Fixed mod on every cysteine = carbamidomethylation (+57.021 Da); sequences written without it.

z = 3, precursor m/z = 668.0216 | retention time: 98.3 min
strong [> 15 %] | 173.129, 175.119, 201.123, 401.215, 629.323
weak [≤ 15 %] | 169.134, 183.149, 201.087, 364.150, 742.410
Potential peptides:
#1 SLAEYLPVGSATAIIDPER (confidence 0.90)
PTMs: none; Matched intensity: 94%; Bonds covered: 5 of 18; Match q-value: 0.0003; Residues whose order the peaks leave open: S1-L2, A3-A13, I15-D16, P17-E18
Assignments:
m/z 175.12: y1
m/z 401.22: y3
m/z 629.32: y5
m/z 742.41: y6
m/z 201.12: b2
m/z 173.13: a2
m/z 201.09: int. AE
m/z 364.15: int. AEY

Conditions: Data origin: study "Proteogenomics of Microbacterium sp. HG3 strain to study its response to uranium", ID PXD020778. This one is from Microbacterium sp. Sample conditions: strain: HG3. Proteolysis: trypsin. Measurements were performed with Q Exactive HF as the instrument.